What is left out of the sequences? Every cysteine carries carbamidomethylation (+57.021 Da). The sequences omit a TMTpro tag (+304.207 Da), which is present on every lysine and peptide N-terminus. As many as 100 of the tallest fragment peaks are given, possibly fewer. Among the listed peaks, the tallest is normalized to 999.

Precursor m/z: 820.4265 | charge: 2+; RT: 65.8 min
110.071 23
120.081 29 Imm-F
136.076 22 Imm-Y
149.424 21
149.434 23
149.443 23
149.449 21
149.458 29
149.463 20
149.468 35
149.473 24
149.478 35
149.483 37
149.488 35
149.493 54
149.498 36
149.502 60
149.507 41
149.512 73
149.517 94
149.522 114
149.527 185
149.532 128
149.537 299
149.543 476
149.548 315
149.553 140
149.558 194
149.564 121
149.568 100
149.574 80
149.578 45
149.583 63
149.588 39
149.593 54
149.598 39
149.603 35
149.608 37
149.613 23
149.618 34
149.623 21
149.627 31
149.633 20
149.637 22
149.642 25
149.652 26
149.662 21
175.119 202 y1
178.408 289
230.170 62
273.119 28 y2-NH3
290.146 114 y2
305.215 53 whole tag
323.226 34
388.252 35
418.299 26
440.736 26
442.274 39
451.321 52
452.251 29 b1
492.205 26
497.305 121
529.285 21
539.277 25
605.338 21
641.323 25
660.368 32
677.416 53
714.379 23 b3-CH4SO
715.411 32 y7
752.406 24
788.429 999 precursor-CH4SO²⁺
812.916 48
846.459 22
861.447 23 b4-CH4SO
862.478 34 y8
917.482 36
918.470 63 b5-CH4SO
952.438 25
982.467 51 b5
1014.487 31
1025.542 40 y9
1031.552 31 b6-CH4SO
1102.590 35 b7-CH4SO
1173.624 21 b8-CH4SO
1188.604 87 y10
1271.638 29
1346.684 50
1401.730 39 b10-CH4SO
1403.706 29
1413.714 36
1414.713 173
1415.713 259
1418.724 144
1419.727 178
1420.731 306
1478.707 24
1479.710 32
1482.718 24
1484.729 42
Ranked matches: {"M(+15.99)YYFGIAALDR": 0.90}
PTMs: oxidation on M1 | Formula: C70[13C]7H115N15[15N]2O20S | Monoisotopic mass: 1638.8401 Da | Matched intensity: 25% | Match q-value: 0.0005 | Species: Homo sapiens | Observed mass: 1638.838 Da | Stretches of unproven order: I6-L9

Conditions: Taxonomy: Homo sapiens. The sample: strain: HCT116; material: cell lysate; extract: soluble fraction after 48-58 °C heat gradient; multiplexed treatments: water control, O-acetyl-ADP-ribose, ADP-ribose, nicotinamide, NAD, AMP (1 mM each). Enzyme used for proteolysis: trypsin. Spectra were recorded on Orbitrap Fusion Lumos using HCD fragmentation.